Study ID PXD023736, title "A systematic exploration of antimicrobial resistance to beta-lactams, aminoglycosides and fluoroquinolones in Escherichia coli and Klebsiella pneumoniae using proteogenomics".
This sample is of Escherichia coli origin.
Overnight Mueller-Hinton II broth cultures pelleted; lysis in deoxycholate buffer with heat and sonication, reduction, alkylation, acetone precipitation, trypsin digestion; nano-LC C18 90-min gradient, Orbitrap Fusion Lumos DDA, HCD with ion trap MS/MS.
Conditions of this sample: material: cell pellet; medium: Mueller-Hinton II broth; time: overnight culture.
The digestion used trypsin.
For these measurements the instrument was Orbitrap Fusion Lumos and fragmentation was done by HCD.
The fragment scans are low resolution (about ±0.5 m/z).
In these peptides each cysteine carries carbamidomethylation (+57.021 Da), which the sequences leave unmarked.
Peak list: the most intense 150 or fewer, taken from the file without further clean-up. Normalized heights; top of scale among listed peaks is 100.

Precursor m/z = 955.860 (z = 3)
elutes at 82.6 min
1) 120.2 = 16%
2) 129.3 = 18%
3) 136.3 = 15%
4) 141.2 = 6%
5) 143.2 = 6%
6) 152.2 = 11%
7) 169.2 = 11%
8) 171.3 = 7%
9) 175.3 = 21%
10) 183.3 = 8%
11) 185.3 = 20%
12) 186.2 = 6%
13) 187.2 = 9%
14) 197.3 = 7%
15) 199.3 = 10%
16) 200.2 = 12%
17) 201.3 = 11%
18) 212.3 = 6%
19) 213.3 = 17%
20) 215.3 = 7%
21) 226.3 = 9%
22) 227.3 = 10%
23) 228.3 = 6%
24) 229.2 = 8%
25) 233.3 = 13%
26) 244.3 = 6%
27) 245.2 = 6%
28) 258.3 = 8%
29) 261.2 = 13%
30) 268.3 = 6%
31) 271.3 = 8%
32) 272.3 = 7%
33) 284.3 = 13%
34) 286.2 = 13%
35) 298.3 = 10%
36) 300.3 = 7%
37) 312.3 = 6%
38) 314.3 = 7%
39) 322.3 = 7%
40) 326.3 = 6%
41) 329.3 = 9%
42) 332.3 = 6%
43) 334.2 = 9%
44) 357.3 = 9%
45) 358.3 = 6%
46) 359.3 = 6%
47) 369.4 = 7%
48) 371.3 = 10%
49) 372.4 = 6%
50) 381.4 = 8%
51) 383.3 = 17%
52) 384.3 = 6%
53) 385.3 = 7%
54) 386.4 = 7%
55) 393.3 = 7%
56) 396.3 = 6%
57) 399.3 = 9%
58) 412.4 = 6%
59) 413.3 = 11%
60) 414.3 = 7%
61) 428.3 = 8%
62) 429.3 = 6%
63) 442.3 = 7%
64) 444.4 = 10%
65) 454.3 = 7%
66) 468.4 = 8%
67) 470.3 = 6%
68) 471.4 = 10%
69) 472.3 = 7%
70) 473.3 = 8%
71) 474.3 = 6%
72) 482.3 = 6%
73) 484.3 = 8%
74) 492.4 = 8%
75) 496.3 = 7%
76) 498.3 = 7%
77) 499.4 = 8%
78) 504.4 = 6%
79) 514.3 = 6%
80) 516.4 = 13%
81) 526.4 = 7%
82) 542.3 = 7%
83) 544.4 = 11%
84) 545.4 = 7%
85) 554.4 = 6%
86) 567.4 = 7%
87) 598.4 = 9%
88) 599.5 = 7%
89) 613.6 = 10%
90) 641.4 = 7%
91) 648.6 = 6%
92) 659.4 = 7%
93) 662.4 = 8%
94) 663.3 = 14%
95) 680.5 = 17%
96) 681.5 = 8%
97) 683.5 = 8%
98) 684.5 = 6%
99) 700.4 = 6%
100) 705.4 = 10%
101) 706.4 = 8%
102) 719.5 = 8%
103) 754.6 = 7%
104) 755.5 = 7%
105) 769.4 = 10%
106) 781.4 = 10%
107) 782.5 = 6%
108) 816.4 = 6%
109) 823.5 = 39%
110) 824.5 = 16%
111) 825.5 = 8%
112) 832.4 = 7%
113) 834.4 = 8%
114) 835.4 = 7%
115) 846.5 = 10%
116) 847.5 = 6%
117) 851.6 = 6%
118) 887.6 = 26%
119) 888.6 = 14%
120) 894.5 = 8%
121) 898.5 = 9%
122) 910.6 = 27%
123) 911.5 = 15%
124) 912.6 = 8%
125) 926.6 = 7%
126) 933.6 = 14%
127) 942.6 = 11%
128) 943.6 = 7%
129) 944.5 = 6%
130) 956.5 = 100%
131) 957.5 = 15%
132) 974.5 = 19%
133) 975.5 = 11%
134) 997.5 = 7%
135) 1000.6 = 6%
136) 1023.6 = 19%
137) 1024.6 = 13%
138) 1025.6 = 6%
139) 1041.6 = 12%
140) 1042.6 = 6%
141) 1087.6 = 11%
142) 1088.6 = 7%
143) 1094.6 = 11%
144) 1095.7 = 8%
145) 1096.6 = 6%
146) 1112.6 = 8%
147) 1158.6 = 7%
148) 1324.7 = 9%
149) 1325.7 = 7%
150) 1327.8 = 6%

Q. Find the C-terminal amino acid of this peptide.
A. Residue: arginine (R).

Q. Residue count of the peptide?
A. 28 residues.

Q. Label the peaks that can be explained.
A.
- y1, 175.3
- y2, 322.3
- y3, 393.3
- y4, 492.4
- y6, 662.4
- y8, 887.6
- y9, 974.5
- y10, 1087.6
- y11, 1158.6
- b2, 213.3
- b3, 284.3
- b4, 381.4
- b5, 544.4
- b6, 641.4
- b7, 754.6
- b9, 942.6
- b13, 1324.7
- b14++, 719.5
- b5-H2O, 526.4
- a2, 185.3
- imm. Y, 136.3
- y8 iso1, 888.6
- b9 iso1, 943.6
- y9 iso1, 975.5
- y10 iso1, 1088.6
- b13 iso1, 1325.7

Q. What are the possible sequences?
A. VIAPYPLSTPVADIAAQALSPQGIVAM[Oxidation]R
Probability: 0.98

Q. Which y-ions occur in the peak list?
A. y1, y2, y3, y4, y6, y8, y9, y10 and y11.

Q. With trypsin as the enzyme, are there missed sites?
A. Missed cleavages: none.

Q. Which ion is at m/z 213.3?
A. The m/z 213.3 peak is b2, meaning the first 2 residues (VI), charge 1+.

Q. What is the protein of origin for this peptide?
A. Histidinol-phosphate aminotransferase (hisC, P06986), residues 239 to 266.